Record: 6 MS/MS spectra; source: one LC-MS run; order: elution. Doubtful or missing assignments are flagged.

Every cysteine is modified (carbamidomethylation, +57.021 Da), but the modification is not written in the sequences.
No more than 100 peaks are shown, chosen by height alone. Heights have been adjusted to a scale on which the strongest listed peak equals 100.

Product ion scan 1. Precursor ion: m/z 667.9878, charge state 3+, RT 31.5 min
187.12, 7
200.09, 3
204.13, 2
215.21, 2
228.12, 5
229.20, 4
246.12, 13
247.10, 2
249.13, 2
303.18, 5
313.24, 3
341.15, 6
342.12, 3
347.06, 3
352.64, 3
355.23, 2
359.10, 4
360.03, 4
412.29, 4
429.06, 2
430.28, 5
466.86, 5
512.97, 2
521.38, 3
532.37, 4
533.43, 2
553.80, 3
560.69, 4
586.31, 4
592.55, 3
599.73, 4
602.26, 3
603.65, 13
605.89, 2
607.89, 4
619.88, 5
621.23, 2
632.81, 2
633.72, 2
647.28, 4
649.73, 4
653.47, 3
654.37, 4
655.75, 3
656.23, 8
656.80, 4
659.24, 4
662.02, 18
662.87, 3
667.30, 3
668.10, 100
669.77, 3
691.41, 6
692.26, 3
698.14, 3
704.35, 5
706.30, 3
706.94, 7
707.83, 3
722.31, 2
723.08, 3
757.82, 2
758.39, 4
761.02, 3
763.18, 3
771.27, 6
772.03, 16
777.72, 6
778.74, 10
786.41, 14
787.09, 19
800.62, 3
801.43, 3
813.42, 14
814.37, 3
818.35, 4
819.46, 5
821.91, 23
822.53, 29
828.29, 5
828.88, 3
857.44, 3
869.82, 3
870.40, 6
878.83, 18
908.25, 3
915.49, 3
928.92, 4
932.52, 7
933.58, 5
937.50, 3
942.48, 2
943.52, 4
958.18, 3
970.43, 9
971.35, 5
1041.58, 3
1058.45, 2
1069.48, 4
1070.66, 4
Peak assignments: [(821.91, "y13++"), (662.02, "precursor-H2O+++"), (786.41, "y12++"), (341.15, "b3-H2O"), (430.28, "b4"), (359.10, "b3")]
Interpretation: TEKAMELEHKDFETHR with an M+1 precursor, probability 0.40

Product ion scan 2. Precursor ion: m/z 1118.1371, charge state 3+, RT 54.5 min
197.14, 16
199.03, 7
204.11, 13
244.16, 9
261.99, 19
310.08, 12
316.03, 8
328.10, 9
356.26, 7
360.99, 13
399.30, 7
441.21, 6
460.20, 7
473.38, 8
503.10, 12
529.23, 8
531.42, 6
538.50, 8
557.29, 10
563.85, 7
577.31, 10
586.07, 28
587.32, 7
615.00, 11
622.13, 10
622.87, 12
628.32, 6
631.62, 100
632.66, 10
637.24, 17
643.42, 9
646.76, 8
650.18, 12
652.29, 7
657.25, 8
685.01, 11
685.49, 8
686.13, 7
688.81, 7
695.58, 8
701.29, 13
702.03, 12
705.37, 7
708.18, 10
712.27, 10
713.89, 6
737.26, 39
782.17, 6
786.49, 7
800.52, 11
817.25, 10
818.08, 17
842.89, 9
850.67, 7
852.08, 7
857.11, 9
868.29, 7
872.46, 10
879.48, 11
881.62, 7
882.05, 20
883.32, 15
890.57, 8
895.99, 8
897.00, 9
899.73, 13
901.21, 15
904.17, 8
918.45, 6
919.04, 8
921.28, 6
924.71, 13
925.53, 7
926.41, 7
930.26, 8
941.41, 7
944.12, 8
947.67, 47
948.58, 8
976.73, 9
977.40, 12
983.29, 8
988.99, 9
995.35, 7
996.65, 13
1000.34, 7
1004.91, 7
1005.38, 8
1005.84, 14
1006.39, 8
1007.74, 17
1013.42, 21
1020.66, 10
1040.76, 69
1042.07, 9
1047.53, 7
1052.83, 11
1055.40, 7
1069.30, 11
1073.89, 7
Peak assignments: [(1040.76, "y18++"), (947.67, "y16++"), (737.26, "y19+++ or y13++"), (882.05, "y15++"), (261.99, "y2"), (197.14, "b2"), (360.99, "y3"), (977.40, "y9"), (650.18, "y6"), (988.99, "b18++"), (857.11, "b8"), (1004.91, "y17++"), (782.17, "b7-H2O")]
Interpretation: VPTEEEDGSSLEADMECPN[Deamidated]QRPTESSDVDK, probability 0.75 / VPTEEEDGSSLEADMECPNQ[Deamidated]RPTESSDVDK, probability 0.15
These differ only in where the modification sits.

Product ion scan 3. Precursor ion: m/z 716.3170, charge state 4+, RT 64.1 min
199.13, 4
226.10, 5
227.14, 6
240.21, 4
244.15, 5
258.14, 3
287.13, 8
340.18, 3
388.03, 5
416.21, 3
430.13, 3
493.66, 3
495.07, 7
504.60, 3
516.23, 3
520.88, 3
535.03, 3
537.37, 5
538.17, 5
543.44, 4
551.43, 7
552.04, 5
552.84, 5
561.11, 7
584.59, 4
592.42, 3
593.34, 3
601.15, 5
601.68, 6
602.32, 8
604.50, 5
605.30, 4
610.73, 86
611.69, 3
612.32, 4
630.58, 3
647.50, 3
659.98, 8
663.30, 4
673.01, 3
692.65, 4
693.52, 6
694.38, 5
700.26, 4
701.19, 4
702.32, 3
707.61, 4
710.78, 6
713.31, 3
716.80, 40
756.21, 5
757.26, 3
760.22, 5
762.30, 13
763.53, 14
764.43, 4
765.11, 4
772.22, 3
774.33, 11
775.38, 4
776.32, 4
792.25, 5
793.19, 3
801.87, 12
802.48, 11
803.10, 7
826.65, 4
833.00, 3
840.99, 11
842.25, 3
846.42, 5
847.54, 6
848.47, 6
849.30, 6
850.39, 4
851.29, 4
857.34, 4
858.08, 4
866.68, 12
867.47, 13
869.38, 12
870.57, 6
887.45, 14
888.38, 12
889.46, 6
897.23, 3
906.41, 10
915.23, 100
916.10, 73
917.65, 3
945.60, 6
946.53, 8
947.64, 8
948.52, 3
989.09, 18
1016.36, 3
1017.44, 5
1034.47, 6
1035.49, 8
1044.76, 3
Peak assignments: [(610.73, "y10++"), (763.53, "b14++"), (867.47, "b8"), (762.30, "b7-H2O"), (869.38, "y15++"), (946.53, "b9-H2O or y8-NH3"), (1035.49, "b10"), (602.32, "y5"), (244.15, "b2")]
Interpretation: ENHQTGISPASEHHGGQETEMNTPDR with an M+3 precursor, probability 0.99

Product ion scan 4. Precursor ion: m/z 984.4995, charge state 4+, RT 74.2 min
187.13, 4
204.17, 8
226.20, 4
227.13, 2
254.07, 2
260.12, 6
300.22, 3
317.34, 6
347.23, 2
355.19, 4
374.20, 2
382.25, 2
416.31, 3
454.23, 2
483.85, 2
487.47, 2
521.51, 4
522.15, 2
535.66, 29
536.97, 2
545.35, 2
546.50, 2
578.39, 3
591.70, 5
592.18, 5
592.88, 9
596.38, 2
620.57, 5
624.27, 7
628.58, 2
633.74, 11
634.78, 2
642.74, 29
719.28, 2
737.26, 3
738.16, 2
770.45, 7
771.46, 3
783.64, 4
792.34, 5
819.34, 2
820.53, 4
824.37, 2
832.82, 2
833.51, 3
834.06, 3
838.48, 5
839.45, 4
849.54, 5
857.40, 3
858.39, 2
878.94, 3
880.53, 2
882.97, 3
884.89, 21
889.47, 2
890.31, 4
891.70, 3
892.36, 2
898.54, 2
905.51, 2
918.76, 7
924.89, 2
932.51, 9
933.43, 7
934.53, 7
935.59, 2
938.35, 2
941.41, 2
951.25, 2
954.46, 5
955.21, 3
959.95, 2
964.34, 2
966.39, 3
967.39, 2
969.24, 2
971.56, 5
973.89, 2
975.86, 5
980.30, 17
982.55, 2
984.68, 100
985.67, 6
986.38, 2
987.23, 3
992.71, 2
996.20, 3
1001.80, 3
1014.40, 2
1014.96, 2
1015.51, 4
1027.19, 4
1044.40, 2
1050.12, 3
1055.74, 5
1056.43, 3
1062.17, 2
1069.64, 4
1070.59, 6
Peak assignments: [(535.66, "b9++"), (884.89, "y25+++"), (932.51, "b8"), (204.17, "y2"), (770.45, "y7"), (317.34, "y3"), (971.56, "y9"), (1069.64, "b9"), (187.13, "b2"), (857.40, "y8"), (416.31, "y4"), (771.46, "y7 M+1"), (964.34, "y18++"), (819.34, "b7"), (545.35, "y5"), (889.47, "b16++"), (858.39, "y8 M+1")]
Interpretation: VSMKPEFLHLTPGVQLETGGDHLGQQYNSPQEVIGK with an M+1 precursor, probability 0.75 / VSMKPEFLHLTPGVQ[Deamidated]LETGGDHLGQQYNSPQEVIGK, probability 0.05
A deamidated peptide is hard to tell from a heavier isotope of the unmodified one.

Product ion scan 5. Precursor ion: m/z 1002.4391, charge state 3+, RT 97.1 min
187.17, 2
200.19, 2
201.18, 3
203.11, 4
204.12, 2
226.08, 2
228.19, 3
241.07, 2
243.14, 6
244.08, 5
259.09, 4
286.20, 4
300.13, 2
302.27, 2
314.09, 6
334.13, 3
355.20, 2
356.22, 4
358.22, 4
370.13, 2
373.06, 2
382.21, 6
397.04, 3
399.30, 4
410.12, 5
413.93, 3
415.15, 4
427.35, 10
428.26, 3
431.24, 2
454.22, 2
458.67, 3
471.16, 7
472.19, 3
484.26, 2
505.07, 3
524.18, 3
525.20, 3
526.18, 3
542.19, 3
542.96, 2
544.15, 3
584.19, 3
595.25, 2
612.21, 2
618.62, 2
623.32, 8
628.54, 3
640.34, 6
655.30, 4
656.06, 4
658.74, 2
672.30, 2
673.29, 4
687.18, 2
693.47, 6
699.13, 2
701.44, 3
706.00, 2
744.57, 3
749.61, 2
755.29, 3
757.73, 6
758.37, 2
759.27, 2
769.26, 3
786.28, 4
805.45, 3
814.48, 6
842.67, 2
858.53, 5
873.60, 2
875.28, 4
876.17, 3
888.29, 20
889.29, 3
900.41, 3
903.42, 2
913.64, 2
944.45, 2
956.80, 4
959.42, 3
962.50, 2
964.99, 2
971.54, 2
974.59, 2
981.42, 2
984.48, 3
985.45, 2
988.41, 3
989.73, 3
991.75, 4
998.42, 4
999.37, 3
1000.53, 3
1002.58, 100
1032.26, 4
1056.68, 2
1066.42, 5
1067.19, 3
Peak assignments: [(427.35, "b5 or y4-H2O"), (623.32, "b8-NH3"), (314.09, "b4"), (814.48, "b16++"), (693.47, "b14++"), (640.34, "b8"), (243.14, "b3"), (655.30, "y6-H2O"), (998.42, "b11"), (673.29, "y6"), (203.11, "y2"), (542.19, "y5-H2O"), (988.41, "y9-H2O"), (900.41, "b18++"), (755.29, "b9"), (999.37, "b11 M+1"), (964.99, "b19++"), (300.13, "y3-NH3"), (981.42, "b11-NH3"), (484.26, "b6"), (226.08, "b3-NH3")]
Interpretation: AGNALGGVDNEEEEELGDEAMMALDQNLA, probability 0.90

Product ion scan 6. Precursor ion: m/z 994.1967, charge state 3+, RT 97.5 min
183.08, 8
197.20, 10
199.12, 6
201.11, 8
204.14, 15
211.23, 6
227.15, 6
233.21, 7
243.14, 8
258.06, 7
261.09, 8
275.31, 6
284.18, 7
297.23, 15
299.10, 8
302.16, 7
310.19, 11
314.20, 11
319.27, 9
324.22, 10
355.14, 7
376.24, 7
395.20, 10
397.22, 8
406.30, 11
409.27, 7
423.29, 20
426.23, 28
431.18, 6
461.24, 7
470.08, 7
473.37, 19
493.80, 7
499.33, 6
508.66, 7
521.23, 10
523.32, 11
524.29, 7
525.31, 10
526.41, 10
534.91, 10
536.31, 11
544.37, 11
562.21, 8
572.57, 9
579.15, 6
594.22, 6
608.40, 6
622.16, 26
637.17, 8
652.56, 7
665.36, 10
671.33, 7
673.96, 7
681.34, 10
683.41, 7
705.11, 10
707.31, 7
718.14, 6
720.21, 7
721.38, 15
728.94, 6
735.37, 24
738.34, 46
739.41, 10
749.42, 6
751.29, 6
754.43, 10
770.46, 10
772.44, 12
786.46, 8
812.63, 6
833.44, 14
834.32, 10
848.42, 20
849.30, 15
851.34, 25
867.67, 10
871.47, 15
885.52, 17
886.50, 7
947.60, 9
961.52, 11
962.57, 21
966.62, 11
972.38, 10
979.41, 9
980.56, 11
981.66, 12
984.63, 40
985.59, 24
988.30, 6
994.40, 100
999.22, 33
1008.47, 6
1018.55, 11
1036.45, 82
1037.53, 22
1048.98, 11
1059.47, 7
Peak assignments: [(1036.45, "y10"), (738.34, "y7"), (984.63, "b9"), (999.22, "y19++"), (426.23, "y8++"), (851.34, "y8"), (985.59, "b9 M+1"), (1037.53, "y10 M+1"), (885.52, "b8"), (204.14, "y2"), (772.44, "b7"), (406.30, "y4"), (314.20, "b3"), (966.62, "b9-H2O"), (739.41, "y7 M+1"), (521.23, "y5"), (681.34, "y6"), (319.27, "y3"), (979.41, "y9"), (562.21, "b5"), (243.14, "b2"), (786.46, "y15++"), (461.24, "b4"), (886.50, "b8 M+1"), (302.16, "y3-NH3"), (720.21, "y7-H2O"), (988.30, "precursor-H2O+++"), (728.94, "y14-H2O++")]
Interpretation: IEAFTPLLVPAQEPVILLGQIGCDSN[Deamidated]GK, probability 0.98

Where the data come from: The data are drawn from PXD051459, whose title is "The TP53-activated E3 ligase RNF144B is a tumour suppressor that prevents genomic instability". The specimen is from Mus musculus. Conditions of this sample: material: oncogene-expressing (E1A, HRas G12V) mouse embryonic fibroblasts; genotype: control shRNA (Renilla); medium: DMEM with 10% FBS. Digestion protease: trypsin. MS instrument: Orbitrap Eclipse | fragmentation: HCD. The fragment scans are low resolution (about ±0.5 m/z).